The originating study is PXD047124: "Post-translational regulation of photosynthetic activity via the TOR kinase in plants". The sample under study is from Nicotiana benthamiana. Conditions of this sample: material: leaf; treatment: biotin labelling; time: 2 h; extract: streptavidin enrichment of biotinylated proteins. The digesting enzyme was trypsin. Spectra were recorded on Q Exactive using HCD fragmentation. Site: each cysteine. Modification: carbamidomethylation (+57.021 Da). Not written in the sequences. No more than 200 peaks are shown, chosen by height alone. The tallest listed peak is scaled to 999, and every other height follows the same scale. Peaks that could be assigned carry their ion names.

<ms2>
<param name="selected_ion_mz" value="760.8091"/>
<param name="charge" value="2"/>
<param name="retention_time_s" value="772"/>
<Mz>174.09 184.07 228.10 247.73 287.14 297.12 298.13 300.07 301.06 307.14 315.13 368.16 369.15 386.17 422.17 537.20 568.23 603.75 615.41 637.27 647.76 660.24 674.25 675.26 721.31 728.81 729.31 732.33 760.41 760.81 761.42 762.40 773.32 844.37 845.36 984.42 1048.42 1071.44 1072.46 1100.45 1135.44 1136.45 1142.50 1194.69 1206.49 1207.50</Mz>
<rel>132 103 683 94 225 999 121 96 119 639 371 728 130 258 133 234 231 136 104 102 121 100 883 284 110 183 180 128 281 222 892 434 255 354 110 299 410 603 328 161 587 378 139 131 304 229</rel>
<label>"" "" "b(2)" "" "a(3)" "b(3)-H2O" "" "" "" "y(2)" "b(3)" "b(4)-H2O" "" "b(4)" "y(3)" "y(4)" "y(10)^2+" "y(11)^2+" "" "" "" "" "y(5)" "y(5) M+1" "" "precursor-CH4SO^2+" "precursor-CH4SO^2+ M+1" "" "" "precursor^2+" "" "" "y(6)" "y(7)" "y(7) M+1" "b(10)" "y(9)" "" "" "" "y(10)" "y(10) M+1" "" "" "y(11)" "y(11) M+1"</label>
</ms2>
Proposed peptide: (ac)-ANSASGM(ox)AVHDDCK
Reliability: high, 99%
Modified residues: acetylation on the N-terminus and oxidation on M7
Formula: C58H93N19O25S2
Calculated monoisotopic mass: 1519.6031 Da
Precursor error: +0.3 ppm
Intensity explained: 68%
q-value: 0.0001